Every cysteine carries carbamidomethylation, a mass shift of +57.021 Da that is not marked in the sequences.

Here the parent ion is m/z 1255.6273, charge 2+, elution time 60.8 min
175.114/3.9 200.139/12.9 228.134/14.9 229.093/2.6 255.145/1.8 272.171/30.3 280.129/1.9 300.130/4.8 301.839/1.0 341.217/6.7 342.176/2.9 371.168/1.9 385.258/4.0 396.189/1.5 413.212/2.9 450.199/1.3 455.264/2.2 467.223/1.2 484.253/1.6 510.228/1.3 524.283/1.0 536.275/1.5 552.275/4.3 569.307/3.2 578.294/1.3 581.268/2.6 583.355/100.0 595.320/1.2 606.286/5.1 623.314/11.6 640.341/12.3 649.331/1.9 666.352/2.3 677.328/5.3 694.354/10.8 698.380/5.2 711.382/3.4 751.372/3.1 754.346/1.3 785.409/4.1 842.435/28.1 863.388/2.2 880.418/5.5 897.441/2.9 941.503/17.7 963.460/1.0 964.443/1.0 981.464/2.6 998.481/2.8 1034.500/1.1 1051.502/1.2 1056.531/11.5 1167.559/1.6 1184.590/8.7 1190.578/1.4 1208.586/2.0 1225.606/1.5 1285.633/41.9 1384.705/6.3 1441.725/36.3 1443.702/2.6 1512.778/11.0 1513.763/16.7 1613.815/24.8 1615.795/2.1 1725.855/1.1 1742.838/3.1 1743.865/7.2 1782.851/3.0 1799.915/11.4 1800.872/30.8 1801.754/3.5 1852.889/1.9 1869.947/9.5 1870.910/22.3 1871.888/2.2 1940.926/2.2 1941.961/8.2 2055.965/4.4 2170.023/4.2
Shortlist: {"NILNNAAGETAGVTQDVGSDPTLPR": "confident"}
Elemental formula: C104H172N32O40
Theoretical neutral mass: 2509.2409 Da
Error: -0.3 ppm
Share of listed intensity explained: 79%
Backbone bonds with an ion: 21 of 24
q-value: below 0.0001
Protein's organism: Sordaria macrospora
Stretches of unproven order: N1-I2, P21-T22, P24-R25
Assigned peaks: 272.171 = y2 | 385.258 = y3 | 583.355 = y5 | 698.380 = y6 | 785.409 = y7 | 842.435 = y8 | 941.503 = y9 | 1056.531 = y10 | 1184.590 = y11 | 1285.633 = y12 | 1384.705 = y13 | 1441.725 = y14 | 1512.778 = y15 | 1613.815 = y16 | 1742.838 = y17 | 1870.910 = y19 | 1941.961 = y20 | 2055.965 = y21 | 2170.023 = y22 | 228.134 = b2 | 341.217 = b3 | 455.264 = b4 | 569.307 = b5 | 640.341 = b6 | 711.382 = b7 | 897.441 = b9 | 998.481 = b10 | 1225.606 = b13 | 1725.855 = b18 | 255.145 = y2-NH3 | 1167.559 = y11-NH3 | 1782.851 = y18-NH3 | 1852.889 = y19-H2O | 552.275 = b5-NH3 | 623.314 = b6-NH3 | 694.354 = b7-NH3 | 751.372 = b8-NH3 | 880.418 = b9-NH3 | 981.464 = b10-NH3 | 1051.502 = b11-H2O | 1208.586 = b13-NH3 | 200.139 = a2 | 229.093 = int. NN | 300.130 = int. NNA | 342.176 = int. LNN | 371.168 = int. NNAA | 413.212 = int. LNNA

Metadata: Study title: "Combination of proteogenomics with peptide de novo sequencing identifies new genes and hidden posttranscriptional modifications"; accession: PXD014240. The material is from Sordaria macrospora. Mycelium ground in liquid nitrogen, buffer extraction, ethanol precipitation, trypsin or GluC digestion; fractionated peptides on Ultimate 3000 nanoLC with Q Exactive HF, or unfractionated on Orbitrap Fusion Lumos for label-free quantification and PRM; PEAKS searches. Conditions of this sample: strain: R19027 (wild type); genotype: wild type; genome: PRJNA391581; material: mycelium; time: 7 days; medium: BMM liquid medium; method: trypsin digestion, pH 8. Digestion of the proteins employed trypsin.